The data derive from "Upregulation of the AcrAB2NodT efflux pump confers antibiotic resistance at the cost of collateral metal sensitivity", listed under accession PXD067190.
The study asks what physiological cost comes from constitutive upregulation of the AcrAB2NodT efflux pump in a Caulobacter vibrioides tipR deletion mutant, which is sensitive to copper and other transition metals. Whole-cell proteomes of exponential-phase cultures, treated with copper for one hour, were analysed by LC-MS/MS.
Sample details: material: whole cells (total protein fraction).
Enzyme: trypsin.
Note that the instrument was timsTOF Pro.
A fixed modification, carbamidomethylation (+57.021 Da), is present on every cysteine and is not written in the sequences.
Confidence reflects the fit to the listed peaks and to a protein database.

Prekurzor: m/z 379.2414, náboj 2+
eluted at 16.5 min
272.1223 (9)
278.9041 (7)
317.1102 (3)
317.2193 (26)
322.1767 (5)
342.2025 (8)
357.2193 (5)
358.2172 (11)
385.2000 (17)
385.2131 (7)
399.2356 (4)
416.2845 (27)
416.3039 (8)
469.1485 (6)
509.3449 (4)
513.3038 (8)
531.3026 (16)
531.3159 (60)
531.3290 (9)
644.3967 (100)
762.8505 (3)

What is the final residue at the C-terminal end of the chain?
Lysine, written K.

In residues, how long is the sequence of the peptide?
It has 7 residues.

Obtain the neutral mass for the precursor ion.
The value is 756.468 Da, the product of (m/z − 1.00728) and 2.

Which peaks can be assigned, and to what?
  317.2193 y3
  416.2845 y4
  531.3159 y5
  644.3967 y6
  342.2025 b3
  513.3038 y5-H2O
  272.1223 internal-DVG

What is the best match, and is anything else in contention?
IIDVGLK
Confidence in the match: 99%
Alternatives: none close

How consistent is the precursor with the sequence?
Referenced to the computed m/z of 379.2445, the error is -8.3 ppm.

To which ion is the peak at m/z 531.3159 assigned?
At m/z 531.3159 the ion is y5, which denotes the last 5 residues (DVGLK), charge 1+.